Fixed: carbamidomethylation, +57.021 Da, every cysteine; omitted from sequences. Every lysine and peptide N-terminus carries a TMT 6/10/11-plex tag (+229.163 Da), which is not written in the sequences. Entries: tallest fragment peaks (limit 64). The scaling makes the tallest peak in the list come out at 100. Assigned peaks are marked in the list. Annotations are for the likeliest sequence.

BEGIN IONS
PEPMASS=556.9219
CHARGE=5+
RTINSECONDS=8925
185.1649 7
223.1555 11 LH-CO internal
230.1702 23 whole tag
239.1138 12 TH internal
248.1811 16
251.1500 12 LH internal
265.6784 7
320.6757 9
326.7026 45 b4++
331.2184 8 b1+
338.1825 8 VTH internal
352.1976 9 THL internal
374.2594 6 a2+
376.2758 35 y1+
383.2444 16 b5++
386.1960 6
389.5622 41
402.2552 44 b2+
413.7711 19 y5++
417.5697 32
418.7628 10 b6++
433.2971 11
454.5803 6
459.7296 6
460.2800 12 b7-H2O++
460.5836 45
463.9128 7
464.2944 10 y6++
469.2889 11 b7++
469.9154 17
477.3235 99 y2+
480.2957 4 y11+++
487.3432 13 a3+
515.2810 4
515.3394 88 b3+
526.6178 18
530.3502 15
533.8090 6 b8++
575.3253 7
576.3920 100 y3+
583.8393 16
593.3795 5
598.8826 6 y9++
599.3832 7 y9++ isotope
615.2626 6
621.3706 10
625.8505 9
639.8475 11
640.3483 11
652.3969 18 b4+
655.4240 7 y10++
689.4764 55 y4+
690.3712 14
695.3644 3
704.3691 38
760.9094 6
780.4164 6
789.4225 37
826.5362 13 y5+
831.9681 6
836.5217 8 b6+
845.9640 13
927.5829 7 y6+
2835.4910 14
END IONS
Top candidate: TALHLATEM[Oxidation]EELGLVTHLVTK
Confidence: highly likely, 90%
Modified residues: oxidation on M9
Molecular formula: C118[13C]8H212N28[15N]2O37S
Matched intensity: 61%
Bonds covered: 17 of 20
Protein: Nuclear factor NF-kappa-B p100 subunit (NFKB2, Q00653)
Location: 636-656
Taxon: Homo sapiens
Precursor neutral mass: 2779.573 Da
Stretches of unproven order: M9-E10, G13-V15

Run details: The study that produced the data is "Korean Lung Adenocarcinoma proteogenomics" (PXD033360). The biological material was derived from Homo sapiens. The sample: material: lung tissue; clinical group: never-smoker lung adenocarcinoma without EGFR or ALK alteration; extract: tryptic peptides, high-pH reversed-phase fraction, global proteome; fraction: 8. Digestion of the proteins employed trypsin. Instrument: Q Exactive, HCD.